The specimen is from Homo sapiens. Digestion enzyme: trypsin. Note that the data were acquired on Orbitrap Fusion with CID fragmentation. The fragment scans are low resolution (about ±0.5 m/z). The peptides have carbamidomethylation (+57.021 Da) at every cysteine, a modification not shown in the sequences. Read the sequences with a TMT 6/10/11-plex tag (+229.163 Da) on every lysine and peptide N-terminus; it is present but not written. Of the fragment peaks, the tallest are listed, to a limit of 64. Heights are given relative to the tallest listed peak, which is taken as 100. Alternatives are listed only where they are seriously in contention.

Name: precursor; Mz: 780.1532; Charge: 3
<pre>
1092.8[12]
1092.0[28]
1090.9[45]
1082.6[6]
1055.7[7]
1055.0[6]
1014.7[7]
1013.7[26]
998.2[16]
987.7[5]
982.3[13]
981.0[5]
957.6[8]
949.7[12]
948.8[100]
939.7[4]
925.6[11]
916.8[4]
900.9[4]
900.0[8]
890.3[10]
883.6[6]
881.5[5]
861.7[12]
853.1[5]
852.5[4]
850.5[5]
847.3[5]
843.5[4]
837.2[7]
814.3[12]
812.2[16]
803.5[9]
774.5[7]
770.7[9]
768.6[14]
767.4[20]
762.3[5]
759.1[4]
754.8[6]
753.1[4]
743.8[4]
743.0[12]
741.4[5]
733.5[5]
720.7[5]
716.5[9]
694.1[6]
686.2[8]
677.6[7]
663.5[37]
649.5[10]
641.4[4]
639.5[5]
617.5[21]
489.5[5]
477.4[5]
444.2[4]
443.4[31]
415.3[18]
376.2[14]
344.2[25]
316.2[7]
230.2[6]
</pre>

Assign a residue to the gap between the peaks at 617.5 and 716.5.
The two peaks differ by 99.0; this matches valine (V), residue mass 99.1.

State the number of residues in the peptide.
Its length is 16 residues.

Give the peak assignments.
376.2 is y1 +K, 489.5 is y2 +L, 617.5 is y4 +GA, 716.5 is y5 +V, 803.5 is y6 +S, 1013.7 is y8 +PL, 686.2 is y9 2+ +K, 743.0 is y10 2+ +N, 850.5 is y12 2+ +QS, 900.0 is y13 2+ +V, 948.8 is y14 2+ +P, 998.2 is y15 2+ +V, 344.2 is b1 +N, 443.4 is b2 +V, 639.5 is b4 +PV, 767.4 is b5 +Q, 663.5 is b8 2+ +SNK, 812.2 is b11 2+ +PLS, 861.7 is b12 2+ +V, 890.3 is b13 2+ +G, 925.6 is b14 2+ +A, 982.3 is b15 2+ +L, 316.2 is a1, 415.3 is a2, 444.2 is b2 isotope, 1014.7 is y8 isotope

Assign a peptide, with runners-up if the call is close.
NVPVQSNKPLSVGALK (firm)

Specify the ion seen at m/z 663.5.
That peak, m/z 663.5, is b8 2+: the first 8 residues (NVPVQSNK), charge 2+.

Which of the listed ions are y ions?
y1, y2, y4, y5, y6, y8, y9, y10, y12, y13, y14 and y15.